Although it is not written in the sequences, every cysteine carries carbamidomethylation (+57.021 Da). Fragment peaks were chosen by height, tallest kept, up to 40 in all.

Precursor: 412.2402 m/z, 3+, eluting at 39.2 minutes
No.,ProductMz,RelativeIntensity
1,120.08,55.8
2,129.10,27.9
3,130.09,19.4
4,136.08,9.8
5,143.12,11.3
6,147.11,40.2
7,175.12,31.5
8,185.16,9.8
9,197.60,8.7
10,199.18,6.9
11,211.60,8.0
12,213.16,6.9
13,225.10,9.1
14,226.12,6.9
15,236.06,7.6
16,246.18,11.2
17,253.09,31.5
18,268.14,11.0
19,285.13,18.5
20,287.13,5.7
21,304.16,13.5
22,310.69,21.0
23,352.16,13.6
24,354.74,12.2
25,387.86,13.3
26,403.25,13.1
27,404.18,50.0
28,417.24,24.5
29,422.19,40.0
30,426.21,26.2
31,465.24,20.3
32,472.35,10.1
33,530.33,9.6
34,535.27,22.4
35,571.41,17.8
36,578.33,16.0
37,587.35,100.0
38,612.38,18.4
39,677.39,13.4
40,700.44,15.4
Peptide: HFHLIGIIER
Certainty: confident
Modified residues: none; Theoretical neutral mass: 1233.6982 Da; Error: +0.4 ppm; Backbone bonds with an ion: 8 of 9; From protein: Uncharacterized protein (CELE_ZK1127.3, Q23403); Order taken from the database: H1-F2
Peak assignments: 175.12: y1; 304.16: y2; 417.24: y3; 530.33: y4; 587.35: y5; 700.44: y6; 285.13: b2; 422.19: b3; 211.60: b3++; 535.27: b4; 268.14: b4++; 287.13: y2-NH3; 404.18: b3-H2O; 120.08: imm. F

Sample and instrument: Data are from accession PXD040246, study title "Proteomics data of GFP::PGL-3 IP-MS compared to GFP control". Sample organism: Caenorhabditis elegans. Recorded for this sample: material: embryos; treatment: heat stress (26 °C); extract: GFP-Trap immunoprecipitation. Proteolysis was carried out with trypsin. Spectra from Orbitrap Exploris 480, fragmentation method HCD.